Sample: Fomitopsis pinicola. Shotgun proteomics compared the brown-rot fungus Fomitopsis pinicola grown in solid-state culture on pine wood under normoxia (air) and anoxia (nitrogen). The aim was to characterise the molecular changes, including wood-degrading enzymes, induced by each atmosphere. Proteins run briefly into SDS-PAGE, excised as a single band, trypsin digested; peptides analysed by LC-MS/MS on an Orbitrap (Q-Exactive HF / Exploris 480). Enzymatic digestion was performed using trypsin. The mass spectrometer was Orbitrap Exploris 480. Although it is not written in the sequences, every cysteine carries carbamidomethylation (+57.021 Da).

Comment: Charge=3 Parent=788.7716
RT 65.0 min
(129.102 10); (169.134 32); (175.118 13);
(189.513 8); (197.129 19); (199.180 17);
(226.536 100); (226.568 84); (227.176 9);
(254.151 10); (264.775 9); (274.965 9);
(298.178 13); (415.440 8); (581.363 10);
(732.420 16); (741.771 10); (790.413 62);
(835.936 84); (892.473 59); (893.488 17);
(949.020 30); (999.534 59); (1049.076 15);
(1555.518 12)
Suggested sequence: LGPVTLLGQTIAPNDRTQNTVR
Conf.: 90%
Error: +0.4 ppm
Matched intensity: 41%
Backbone bonds with an ion: 6 of 21
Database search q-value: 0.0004
Protein match: pectinesterase (FOMPIDRAFT_55277, S8DZD1)
Location: 91-112
Neutral mass: 2363.293 Da
Order not shown by the fragments: L1-P3, G8-V21
Fragment matches: 175.118 is y1, 835.936 is y15²⁺, 892.473 is y16²⁺, 949.020 is y17²⁺, 999.534 is y18²⁺, 1049.076 is y19²⁺, 581.363 is b6, 254.151 is internal-GPV, 298.178 is internal-PVT